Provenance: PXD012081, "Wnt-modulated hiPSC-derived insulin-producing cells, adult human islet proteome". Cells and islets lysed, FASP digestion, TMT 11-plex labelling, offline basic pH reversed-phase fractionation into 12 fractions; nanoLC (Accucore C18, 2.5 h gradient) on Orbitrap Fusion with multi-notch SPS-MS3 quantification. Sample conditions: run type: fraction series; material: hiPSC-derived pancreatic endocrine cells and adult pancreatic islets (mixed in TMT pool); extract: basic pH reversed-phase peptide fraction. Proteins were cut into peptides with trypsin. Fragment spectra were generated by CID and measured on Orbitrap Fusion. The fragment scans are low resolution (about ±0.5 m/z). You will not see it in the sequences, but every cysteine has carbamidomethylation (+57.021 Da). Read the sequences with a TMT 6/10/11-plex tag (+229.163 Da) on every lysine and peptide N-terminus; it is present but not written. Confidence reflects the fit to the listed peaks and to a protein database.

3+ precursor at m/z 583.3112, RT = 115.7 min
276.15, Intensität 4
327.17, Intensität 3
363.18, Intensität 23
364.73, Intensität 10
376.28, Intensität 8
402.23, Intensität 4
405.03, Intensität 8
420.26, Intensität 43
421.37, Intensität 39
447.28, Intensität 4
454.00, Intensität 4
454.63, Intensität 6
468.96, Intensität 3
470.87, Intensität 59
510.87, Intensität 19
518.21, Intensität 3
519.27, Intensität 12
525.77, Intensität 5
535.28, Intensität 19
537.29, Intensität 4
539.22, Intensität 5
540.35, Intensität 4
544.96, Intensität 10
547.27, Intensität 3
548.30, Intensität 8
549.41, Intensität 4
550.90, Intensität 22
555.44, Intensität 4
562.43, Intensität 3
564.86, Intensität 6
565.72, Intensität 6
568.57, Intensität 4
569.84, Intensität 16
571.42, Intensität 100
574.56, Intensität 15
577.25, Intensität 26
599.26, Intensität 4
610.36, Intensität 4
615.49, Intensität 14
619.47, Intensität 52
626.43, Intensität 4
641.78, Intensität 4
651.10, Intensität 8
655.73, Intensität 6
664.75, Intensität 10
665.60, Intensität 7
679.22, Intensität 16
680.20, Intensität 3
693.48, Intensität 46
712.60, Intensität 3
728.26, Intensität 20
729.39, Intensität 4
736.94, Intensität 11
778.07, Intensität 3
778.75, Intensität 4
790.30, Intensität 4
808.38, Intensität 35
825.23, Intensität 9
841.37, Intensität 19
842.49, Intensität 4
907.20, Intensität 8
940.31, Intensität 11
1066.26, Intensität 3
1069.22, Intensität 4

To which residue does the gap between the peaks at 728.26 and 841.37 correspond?
Gap of 113.11 observed, consistent with residue mass 113.08 for leucine or isoleucine (L/I).

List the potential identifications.
* AALNELVECVGSTR | 99%

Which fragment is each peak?
y2 276.15
y3 363.18
b5(2+) 364.73
y4-H2O 402.23
y4 420.26
b7(2+) 470.87
y9(2+) 510.87
y5 519.27
b8(2+) 535.28
p-H2O(3+) 577.25
b4 599.26
b9(2+) 615.49
b10(2+) 664.75
y6 679.22
y6+i 680.20
b11(2+) 693.48
b5 728.26
b5+i 729.39
b12(2+) 736.94
y7 808.38
b6 841.37
b6+i 842.49
b7 940.31

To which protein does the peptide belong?
Serine/threonine-protein phosphatase 2A 56 kDa regulatory subunit beta isoform (PPP2R5B, Q15173), residues 105 to 118.

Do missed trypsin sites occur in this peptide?
None were missed.

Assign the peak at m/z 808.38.
The signal at m/z 808.38 corresponds to y7, namely the last 7 residues (ECVGSTR), charge 1+.